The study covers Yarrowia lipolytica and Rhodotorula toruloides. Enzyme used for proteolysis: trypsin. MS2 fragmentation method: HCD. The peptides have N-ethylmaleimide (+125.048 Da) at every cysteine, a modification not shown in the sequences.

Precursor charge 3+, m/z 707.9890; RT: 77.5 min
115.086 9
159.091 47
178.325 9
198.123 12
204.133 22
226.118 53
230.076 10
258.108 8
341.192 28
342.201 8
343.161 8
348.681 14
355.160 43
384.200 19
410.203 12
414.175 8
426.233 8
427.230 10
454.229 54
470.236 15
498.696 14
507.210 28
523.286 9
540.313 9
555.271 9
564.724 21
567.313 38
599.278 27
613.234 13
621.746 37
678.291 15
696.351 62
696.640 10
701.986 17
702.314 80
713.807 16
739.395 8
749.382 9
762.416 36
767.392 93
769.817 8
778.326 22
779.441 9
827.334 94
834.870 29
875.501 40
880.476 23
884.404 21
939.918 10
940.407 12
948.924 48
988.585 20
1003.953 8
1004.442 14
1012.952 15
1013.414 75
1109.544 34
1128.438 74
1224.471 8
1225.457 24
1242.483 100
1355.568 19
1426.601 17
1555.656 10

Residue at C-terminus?
Lysine [K].

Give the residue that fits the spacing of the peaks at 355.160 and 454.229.
That is a gap of 99.069, so it matches valine (V) (residue mass 99.068).

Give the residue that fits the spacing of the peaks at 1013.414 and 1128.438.
The gap amounts to 115.024; the matching residue is aspartate (D) at residue mass 115.027.

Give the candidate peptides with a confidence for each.
PQEVIEALNDWCEEHGK
Est. probability: 99%
Competing matches: none

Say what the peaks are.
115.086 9 none
159.091 47 imm(W)
178.325 9 none
198.123 12 a2
204.133 22 y2
226.118 53 b2
230.076 10 int ND
258.108 8 int QE
341.192 28 y3
342.201 8 int EVI
343.161 8 int LND
348.681 14 none
355.160 43 b3
384.200 19 none
410.203 12 none
414.175 8 y6 2+
426.233 8 a4
427.230 10 none
454.229 54 b4
470.236 15 y4
498.696 14 y7-NH3 2+
507.210 28 y7 2+
523.286 9 none
540.313 9 none
555.271 9 none
564.724 21 y8 2+
567.313 38 b5
599.278 27 y5
613.234 13 y9-NH3 2+
621.746 37 y9 2+
678.291 15 y10 2+
696.351 62 b6
696.640 10 none
701.986 17 precursor-H2O 3+
702.314 80 precursor-NH3 3+
713.807 16 y11 2+
739.395 8 a7
749.382 9 b7-H2O
762.416 36 none
767.392 93 b7
769.817 8 y12-NH3 2+
778.326 22 y12 2+
779.441 9 none
827.334 94 y6
834.870 29 y13 2+
875.501 40 none
880.476 23 b8
884.404 21 y14 2+
939.918 10 y15-H2O 2+
940.407 12 y15-NH3 2+
948.924 48 y15 2+
988.585 20 none
1003.953 8 y16-H2O 2+
1004.442 14 y16-NH3 2+
1012.952 15 y16 2+
1013.414 75 y7
1109.544 34 b10
1128.438 74 y8
1224.471 8 y9-H2O
1225.457 24 y9-NH3
1242.483 100 y9
1355.568 19 y10
1426.601 17 y11
1555.656 10 y12

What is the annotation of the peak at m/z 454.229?
mz=454.229; ion=b4; description=the first 4 residues (PQEV), charge 1+